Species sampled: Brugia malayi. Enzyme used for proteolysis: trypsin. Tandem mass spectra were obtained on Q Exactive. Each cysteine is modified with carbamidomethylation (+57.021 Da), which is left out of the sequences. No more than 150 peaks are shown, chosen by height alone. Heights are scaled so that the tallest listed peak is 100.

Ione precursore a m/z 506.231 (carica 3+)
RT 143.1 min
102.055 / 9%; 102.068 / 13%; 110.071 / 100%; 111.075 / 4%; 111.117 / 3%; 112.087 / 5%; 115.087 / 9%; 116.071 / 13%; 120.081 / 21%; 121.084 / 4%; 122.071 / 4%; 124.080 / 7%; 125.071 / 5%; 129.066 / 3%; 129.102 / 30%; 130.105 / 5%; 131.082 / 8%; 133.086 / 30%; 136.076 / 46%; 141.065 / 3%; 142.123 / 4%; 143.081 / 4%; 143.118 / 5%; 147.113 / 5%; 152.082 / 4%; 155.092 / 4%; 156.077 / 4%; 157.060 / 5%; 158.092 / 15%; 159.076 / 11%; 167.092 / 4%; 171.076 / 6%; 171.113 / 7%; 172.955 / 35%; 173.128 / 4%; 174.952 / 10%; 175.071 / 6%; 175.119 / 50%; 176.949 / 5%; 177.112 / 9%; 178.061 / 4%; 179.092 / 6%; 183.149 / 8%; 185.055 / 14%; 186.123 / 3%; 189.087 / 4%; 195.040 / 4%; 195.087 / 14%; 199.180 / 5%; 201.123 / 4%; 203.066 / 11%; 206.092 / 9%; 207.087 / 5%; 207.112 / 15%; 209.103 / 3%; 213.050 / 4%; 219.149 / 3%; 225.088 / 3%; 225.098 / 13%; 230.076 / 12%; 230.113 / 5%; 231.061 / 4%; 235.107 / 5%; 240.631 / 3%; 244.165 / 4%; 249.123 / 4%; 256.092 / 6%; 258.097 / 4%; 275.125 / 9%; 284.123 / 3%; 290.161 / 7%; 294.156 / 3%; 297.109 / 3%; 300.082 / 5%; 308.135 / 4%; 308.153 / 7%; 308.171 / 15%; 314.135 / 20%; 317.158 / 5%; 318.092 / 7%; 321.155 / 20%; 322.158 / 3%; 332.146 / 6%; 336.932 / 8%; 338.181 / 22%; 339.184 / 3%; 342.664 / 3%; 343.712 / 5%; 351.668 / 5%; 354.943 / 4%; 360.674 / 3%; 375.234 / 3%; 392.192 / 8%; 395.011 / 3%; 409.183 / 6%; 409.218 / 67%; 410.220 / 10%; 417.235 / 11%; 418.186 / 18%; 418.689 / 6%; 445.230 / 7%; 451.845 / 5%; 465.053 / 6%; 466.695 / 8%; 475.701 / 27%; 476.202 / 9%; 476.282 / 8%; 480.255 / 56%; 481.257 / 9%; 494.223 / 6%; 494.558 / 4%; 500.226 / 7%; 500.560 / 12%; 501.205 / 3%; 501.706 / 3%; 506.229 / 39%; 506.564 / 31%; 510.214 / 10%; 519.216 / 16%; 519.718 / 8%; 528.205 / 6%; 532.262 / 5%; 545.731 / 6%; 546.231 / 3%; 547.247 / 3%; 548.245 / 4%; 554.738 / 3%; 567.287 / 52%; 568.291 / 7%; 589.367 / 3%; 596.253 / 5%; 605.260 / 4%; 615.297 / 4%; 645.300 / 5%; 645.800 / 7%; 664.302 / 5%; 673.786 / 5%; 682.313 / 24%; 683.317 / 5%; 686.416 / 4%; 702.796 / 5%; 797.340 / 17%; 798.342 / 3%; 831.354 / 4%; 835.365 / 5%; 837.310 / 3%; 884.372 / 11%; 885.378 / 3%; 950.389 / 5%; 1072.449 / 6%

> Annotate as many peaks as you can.
175.12,y1 +R
338.18,y2 +Y
409.22,y3 +A
480.26,y4 +A
240.63,y4++
567.29,y5 +S
682.31,y6 +D
797.34,y7 +D
884.37,y8 +S
1072.45,y10 +ST
605.26,y11++ +H
673.79,y12++ +H
171.11,b2 +LG
308.17,b3 +H
445.23,b4 +H
532.26,b5 +S
317.16,b6++ +T
360.67,b7++ +S
835.37,b8 +D
418.19,b8++
950.39,b9 +D
475.70,b9++
519.22,b10++ +S
554.74,b11++ +A
158.09,y1-NH3
321.16,y2-NH3
392.19,y3-NH3
664.30,y6-H2O
596.25,y11-H2O++
290.16,b3-H2O
615.30,b6-H2O
308.15,b6-H2O++
351.67,b7-H2O++
409.18,b8-H2O++
466.70,b9-H2O++
510.21,b10-H2O++
545.73,b11-H2O++
143.12,a2
417.24,a4
500.23,p-H2O+++
506.23,p+++
115.09,AA-CO internal
131.08,SA-CO internal
141.07,SA-H2O internal
143.08,AA internal
159.08,SA internal
167.09,GH-CO internal
171.08,ST-H2O internal
175.07,SD-CO internal
185.06,SD-H2O internal
189.09,ST internal
195.09,GH internal
203.07,SD internal
207.09,HS-H2O internal
207.11,AY-CO internal
225.10,HS internal
230.11,SAA internal
231.06,DD internal
235.11,AY internal
275.13,HH internal
300.08,SDD-H2O internal
318.09,SDD internal
332.15,GHH internal
110.07,imm H
112.09,imm R-NH3
136.08,imm Y
111.08,imm H iso1
322.16,y2-NH3 iso1
339.18,y2 iso1
410.22,y3 iso1
418.69,b8++ iso1
476.20,b9++ iso1
481.26,y4 iso1
500.56,p-H2O+++ iso1
506.56,p+++ iso1
519.72,b10++ iso1
546.23,b11-H2O++ iso1
568.29,y5 iso1
683.32,y6 iso1
798.34,y7 iso1
885.38,y8 iso1

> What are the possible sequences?
1. LGHHSTSDDSAAYR (0.99)

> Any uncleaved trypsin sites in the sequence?
Missed cleavages: none.

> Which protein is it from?
2-oxoisovalerate dehydrogenase subunit alpha (bma-bckd-1a, A0A0H5S2B9), residues 228 to 241.

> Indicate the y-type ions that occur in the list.
y1, y2, y3, y4, y5, y6, y7, y8, y10, y11 and y12.

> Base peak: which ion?
That peak, m/z 110.071, is imm H: the immonium ion of histidine.